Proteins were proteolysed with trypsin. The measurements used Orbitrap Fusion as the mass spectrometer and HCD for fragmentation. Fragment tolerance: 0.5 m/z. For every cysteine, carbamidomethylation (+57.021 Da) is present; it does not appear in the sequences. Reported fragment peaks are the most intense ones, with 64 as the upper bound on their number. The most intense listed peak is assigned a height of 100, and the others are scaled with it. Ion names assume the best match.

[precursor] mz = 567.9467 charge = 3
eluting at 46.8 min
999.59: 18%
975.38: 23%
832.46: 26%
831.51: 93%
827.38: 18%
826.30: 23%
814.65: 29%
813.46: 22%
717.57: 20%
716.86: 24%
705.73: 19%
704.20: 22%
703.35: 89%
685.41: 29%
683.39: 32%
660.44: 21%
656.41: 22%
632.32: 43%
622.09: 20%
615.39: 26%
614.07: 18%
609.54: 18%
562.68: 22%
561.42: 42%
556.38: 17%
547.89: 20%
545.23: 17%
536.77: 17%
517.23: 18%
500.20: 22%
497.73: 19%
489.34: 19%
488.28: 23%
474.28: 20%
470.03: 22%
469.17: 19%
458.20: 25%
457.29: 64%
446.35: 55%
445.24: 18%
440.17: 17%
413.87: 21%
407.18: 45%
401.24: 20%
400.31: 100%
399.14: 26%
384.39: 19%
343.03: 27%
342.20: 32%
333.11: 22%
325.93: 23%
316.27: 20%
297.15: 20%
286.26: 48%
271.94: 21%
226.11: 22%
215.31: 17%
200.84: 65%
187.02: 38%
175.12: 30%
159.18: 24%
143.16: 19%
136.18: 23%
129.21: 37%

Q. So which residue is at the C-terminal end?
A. Arginine (R)

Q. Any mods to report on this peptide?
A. No, there is none to report.

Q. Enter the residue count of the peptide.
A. It has 17 residues.

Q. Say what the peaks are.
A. y1 (175.12), y4 (446.35), y5 (561.42), y6 (632.32), y8 (831.51), b5 (488.28), y6-NH3 (615.39), b3-H2O (342.20), b10++ or y10++ (500.20), y7-H2O or b7-H2O (685.41), b7 or y7 (703.35), y10 or b10 (999.59), y8 isotope (832.46)

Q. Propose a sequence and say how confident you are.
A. EVMGATNPAQAADGTIR
Match probability: 99%

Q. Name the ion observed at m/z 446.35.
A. The peak at m/z 446.35 is the ion y4, which here means the last 4 residues (GTIR), charge 1+.

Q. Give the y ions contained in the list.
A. y1, y4, y5, y6 and y8.

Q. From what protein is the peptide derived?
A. Nucleoside diphosphate kinase (ndk, A9W4A4), residues 88 to 104.